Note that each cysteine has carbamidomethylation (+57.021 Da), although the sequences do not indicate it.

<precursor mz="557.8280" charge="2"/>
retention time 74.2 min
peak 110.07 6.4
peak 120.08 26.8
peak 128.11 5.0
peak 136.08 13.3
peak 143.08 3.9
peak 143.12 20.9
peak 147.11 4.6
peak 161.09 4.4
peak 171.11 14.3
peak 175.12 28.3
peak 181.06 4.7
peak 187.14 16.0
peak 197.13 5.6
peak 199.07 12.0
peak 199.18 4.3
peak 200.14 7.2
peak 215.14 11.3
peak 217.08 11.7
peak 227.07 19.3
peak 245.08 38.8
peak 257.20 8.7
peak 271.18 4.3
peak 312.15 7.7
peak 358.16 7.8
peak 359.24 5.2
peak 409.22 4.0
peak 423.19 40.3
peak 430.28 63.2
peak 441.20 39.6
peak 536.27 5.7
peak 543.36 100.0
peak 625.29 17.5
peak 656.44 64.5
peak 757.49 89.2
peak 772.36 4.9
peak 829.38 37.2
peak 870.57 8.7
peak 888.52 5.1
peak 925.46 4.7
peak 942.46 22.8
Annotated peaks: 175.12 = y(1) +R, 359.24 = y(3) +AL, 430.28 = y(4) +A, 543.36 = y(5) +I, 656.44 = y(6) +L, 757.49 = y(7) +T, 245.08 = b(2) +ED, 358.16 = b(3) +I, 271.18 = y(2)-NH3, 227.07 = b(2)-H2O, 441.20 = b(4)-H2O, 217.08 = a(2), 143.08 = internal AA, 187.14 = internal IT-CO, 197.13 = internal IT-H2O, 215.14 = internal IT
Peptide matches: {"EDITLIAALR": "99%"}
Mods: none
Elemental formula: C49H87N13O16
Monoisotopic mass: 1113.6394 Da
Share of listed intensity explained: 64%
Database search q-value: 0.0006
Order taken from the database: E1-D2, A8-L9
Looks chimeric with: GILGFSESFR (2+, m/z 556.79): 171.11 = b(2), 409.22 = y(3), 625.29 = y(5), 772.36 = y(6), 829.38 = y(7)

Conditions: The analysed material came from Drosophila melanogaster. Enzyme used for proteolysis: trypsin. Instrument used: Q Exactive.